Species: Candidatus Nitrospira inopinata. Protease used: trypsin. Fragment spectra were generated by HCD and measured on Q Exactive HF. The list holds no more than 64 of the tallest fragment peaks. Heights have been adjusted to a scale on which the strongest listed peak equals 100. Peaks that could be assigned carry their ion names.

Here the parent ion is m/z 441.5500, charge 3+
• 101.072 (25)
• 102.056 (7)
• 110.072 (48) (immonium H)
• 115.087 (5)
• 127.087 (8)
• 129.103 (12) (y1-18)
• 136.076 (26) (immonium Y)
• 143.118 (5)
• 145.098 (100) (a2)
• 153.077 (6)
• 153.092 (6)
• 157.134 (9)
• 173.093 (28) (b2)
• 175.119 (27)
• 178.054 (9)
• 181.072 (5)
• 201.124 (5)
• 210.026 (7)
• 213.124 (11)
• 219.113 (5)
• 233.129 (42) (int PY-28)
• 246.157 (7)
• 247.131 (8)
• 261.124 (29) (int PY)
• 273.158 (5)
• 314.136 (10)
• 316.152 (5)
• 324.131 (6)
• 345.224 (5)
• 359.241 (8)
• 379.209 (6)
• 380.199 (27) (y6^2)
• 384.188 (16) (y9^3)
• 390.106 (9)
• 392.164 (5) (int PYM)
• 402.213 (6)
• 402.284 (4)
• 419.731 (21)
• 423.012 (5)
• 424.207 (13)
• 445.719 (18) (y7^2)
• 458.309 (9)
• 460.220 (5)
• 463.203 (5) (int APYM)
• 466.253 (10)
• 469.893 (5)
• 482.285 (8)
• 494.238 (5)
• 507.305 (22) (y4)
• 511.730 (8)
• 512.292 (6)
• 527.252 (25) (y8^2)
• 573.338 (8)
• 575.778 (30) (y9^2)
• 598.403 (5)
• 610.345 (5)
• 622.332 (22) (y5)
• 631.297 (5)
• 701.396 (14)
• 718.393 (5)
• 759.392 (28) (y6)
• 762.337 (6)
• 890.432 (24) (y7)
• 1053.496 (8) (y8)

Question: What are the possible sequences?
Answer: TAPYMHDGRFK
How sure: secure
Other possibilities: none found